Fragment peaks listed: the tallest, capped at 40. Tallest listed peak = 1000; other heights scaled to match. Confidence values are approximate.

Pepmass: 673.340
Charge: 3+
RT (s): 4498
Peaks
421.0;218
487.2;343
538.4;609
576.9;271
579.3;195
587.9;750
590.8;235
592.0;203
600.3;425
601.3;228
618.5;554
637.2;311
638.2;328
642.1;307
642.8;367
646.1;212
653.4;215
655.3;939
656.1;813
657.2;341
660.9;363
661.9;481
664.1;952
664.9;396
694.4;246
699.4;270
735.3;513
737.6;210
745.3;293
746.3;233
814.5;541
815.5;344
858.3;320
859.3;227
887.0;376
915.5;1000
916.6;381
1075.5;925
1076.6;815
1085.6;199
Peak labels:
y(7)	735.3
y(14)^2	737.6
b(12)^2	642.8
b(16)^2	858.3
b(11)-H2O^2	576.9
y(17)^2 or b(17)^2	887.0
Best candidate: MNDIAPNLTSLIGEM[+15.9949]VGAR (0.60)
Precursor neutral mass: 2016.998 Da

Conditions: The protease here was trypsin. The peptide ions were fragmented by CID. MS2 resolution: low (0.5 m/z tolerance).